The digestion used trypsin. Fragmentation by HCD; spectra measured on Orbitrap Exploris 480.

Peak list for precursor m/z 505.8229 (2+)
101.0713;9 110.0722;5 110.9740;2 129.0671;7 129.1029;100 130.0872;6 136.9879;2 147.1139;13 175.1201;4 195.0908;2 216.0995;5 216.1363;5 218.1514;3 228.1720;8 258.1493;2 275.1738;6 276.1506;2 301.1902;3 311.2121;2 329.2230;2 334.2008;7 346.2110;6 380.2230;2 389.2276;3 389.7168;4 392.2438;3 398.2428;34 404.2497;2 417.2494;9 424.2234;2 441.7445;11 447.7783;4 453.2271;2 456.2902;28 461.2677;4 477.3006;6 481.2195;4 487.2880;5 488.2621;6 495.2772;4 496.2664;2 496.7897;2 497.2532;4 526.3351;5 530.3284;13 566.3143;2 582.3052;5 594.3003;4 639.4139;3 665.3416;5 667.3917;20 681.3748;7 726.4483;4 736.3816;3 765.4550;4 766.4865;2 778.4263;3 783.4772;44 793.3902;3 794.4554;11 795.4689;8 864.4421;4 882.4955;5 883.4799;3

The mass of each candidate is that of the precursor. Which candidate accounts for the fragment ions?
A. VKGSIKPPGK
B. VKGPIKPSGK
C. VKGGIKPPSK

Option A. Count of matched b and y ions: 10 for A, 6 for B and 6 for C.

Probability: 99%
Marked peaks: y1-H2O 129.1029, y1-NH3 130.0872, y1 147.1139, b2 228.1720, y3 301.1902, int SIK-H2O 311.2121, int SIK 329.2230, y8++ 392.2438, y4 398.2428, y9-NH3++ 447.7783, y9++ 456.2902, y5 526.3351, y6 639.4139, y7 726.4483, y8-H2O 765.4550, y8 783.4772